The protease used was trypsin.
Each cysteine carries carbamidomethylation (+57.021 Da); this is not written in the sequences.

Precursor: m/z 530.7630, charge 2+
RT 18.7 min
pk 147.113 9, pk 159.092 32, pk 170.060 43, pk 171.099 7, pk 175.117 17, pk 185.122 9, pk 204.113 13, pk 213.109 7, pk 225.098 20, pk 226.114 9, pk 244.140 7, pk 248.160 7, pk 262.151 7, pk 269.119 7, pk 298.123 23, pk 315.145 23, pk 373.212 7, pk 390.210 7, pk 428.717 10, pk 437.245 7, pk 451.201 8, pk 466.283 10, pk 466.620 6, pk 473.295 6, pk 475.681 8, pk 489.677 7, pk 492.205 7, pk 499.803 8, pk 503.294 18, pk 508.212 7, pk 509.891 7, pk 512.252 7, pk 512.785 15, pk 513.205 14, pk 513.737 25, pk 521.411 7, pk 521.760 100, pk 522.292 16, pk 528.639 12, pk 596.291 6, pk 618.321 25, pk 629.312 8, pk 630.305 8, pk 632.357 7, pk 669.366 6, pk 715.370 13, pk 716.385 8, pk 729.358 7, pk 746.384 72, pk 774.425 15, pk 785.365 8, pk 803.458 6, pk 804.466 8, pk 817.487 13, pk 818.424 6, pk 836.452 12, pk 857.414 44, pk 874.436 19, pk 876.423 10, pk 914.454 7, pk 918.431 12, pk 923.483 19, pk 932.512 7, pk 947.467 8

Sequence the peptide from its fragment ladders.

From precursor m/z 530.7630 and charge 2+, the neutral mass comes to 1059.511 Da.

Here is the y series, read from the C-terminus and starting from water plus a proton (19.018):
y1 175.117: +156.099 = R
y2 262.151: +87.034 = S
y3 390.210: +128.059 = Q
y4 503.294: +113.084 = L/I
y5 618.321: +115.027 = D
y6 746.384: +128.063 = Q
y7 874.436: +128.052 = Q
The last y ion falls 186.08 short of MH+, which corresponds to W

The peptide WQQDLQSR is the match, with a theoretical mass of 1059.510 Da. Caveat: nothing in these steps tells L from I.

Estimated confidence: 99%
Labelled peaks:
* 159.092 = imm(W)
* 175.117 = y1
* 244.140 = y2-H2O
* 262.151 = y2
* 315.145 = b2
* 390.210 = y3
* 428.717 = y7-H2O^2
* 503.294 = y4
* 521.760 = precursor-H2O^2
* 618.321 = y5
* 729.358 = y6-NH3
* 746.384 = y6
* 857.414 = y7-NH3
* 874.436 = y7